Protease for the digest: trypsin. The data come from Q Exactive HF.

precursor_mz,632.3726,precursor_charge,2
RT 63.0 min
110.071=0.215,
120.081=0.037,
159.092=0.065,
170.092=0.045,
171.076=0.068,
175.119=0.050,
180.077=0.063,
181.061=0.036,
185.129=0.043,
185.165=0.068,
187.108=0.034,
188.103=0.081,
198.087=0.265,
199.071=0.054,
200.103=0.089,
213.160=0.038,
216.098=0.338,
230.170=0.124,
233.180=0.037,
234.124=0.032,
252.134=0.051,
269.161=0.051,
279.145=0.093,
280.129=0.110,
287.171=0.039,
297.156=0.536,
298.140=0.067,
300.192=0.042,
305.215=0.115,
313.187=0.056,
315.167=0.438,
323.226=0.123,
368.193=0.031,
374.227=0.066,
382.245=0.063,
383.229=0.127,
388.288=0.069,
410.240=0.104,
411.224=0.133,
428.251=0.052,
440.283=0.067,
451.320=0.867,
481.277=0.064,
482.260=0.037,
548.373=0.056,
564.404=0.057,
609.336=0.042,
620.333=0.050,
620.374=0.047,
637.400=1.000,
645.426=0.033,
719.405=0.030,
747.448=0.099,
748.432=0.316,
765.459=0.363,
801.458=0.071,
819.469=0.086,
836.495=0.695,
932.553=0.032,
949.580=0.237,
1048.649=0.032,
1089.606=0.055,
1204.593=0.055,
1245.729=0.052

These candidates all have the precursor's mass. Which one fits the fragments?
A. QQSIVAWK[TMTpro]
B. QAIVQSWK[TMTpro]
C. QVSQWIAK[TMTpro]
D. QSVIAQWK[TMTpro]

Option D. How many b and y ions match? 2 for A, 4 for B, 3 for C and 9 for D.

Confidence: 99%
Fragment matches: 159.092 = Imm-W | 185.129 = IA internal | 185.165 = VI-28 internal | 187.108 = SV internal | 188.103 = a2 | 198.087 = b2-18 | 199.071 = b2-17 | 200.103 = AQ internal | 213.160 = VI internal | 216.098 = b2 | 287.171 = a3 | 297.156 = b3-18 | 298.140 = b3-17 | 300.192 = SVI internal | 305.215 = intact tag | 313.187 = IAQ internal | 315.167 = b3 | 410.240 = b4-18 | 411.224 = b4-17 | 428.251 = b4 | 451.320 = y1 | 481.277 = b5-18 | 482.260 = b5-17 | 609.336 = b6-18 | 620.374 = y2-17 | 637.400 = y2 | 747.448 = y3-18 | 748.432 = y3-17 | 765.459 = y3 | 819.469 = y4-17 | 836.495 = y4 | 932.553 = y5-17 | 949.580 = y5 | 1048.649 = y6